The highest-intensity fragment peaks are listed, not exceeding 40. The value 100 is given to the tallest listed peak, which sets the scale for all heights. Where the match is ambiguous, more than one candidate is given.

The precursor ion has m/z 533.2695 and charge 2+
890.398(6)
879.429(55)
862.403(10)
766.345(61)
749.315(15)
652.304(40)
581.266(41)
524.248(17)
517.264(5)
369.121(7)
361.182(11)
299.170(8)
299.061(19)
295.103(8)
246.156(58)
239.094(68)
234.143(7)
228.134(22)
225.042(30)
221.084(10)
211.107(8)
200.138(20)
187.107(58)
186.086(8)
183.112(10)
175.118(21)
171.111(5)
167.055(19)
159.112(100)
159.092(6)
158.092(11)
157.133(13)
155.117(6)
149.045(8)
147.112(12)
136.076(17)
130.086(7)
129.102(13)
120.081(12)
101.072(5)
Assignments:
y1 +R 175.118
y2 +A 246.156
y3 +D 361.182
y4 +Y 524.248
y5 +G 581.266
y6 +A 652.304
y7 +N 766.345
y8 +L 879.429
b2 +SV 187.107
y1-NH3 158.092
y7-NH3 749.315
y8-NH3 862.403
a2 159.112
internal NA 186.086
internal LN-CO 200.138
internal LN 228.134
internal LNA 299.170
imm Y 136.076
Peptide: SVLNAGYDAR, 99%
Modifications: none | Precursor mass error: -0.6 ppm | Share of listed intensity explained: 67% | Bonds covered: 8 of 9 | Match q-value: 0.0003 | Order not shown by the fragments: S1-V2

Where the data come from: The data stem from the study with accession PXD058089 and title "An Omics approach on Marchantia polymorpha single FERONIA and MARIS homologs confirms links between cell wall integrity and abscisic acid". Species of origin: Marchantia polymorpha. Recorded for this sample: run type: fraction series; material: thallus with rhizoids; pooled conditions: Tak-1, Tak-2, Mpfer-1, Mpmri-1; extract: strong cation exchange fractionation; fraction: SCX fraction 6. Proteins were digested with trypsin. The peptide ions were fragmented by HCD; the mass spectrometer was Q Exactive Plus.